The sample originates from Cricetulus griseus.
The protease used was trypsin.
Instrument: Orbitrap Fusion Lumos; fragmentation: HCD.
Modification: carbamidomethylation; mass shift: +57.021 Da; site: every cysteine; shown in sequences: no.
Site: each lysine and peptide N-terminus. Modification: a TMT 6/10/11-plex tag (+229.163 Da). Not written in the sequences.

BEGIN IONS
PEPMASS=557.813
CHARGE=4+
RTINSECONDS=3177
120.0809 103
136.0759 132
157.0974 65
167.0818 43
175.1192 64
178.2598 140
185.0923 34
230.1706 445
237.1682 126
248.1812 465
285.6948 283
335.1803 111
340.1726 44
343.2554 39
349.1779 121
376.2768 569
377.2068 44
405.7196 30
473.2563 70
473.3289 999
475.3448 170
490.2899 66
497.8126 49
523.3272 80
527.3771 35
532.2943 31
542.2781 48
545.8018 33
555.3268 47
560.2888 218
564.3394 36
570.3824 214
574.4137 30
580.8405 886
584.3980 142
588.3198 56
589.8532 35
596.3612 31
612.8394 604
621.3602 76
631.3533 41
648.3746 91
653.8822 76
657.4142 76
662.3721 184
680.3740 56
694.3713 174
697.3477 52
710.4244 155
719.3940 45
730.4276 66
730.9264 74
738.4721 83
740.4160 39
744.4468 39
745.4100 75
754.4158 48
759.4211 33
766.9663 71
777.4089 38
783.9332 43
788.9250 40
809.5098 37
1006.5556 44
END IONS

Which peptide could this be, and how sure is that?
M[Oxidation]LFKDDYPSSPPK
Match confidence: secure

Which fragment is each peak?
  473.3289 y2
  612.8394 b6²⁺
  376.2768 y1
  230.1706 intact tag
  285.6948 y3²⁺
  570.3824 y3
  694.3713 b7²⁺
  136.0759 imm Y
  237.1682 y2²⁺
  120.0809 imm F
  657.4142 y4
  490.2899 b2
  157.0974 int. PS-CO
  588.3198 int. KDD
  497.8126 b4²⁺
  555.3268 b5²⁺
  377.2068 b1
  167.0818 int. PS-H2O
  744.4468 y5
  777.4089 b9-H2O²⁺
  185.0923 int. PS

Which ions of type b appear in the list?
b1, b2, b4, b5, b6 and b7.

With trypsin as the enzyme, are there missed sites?
n = 1; after K4.